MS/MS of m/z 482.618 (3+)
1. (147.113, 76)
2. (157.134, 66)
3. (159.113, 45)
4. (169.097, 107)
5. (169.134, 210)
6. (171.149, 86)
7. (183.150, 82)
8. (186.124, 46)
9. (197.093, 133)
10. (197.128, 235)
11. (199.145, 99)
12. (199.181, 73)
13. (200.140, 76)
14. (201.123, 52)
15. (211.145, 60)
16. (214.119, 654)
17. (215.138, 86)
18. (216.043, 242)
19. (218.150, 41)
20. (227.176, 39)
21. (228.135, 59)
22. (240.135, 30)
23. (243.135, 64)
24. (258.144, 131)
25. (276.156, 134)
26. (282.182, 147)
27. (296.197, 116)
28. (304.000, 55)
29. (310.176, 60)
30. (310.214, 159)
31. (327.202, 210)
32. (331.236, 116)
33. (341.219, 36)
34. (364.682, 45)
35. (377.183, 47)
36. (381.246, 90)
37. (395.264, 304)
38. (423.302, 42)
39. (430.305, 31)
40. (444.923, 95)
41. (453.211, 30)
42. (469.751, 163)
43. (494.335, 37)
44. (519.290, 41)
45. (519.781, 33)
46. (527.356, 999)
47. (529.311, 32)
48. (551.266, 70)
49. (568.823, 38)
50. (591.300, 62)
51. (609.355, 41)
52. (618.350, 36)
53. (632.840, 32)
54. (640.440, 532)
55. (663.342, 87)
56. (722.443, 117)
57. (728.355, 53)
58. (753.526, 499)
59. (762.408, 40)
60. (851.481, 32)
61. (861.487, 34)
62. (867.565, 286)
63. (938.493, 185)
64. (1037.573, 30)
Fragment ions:
147.113	y1+
183.150	a2+
211.145	b2+
258.144	y2-H2O+
276.156	y2+
310.214	b3+
364.682	y6++
444.923	y12+++
469.751	y8++
519.290	y9++
568.823	y10++
591.300	y5+
609.355	y11-H2O++
618.350	y11++
728.355	y6+
938.493	y8+
1037.573	y9+
Proposed peptides:
  LPVVVPLHSLDEK [99%]
Chemical formula: C67H112N16O19
Matched intensity: 18%
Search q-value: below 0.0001
Source protein: ATP-dependent clpX-like chaperone, mitochondrial (CLPX, F1N155)
Protein positions: 500-512
Taxon: Bos taurus

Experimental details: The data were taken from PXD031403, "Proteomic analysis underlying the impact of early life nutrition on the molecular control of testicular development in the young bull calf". Sample source (organism): Bos taurus. The sample: material: testes parenchyma. The peptides come from proteins digested with trypsin. MS instrument: Q Exactive | fragmentation: HCD.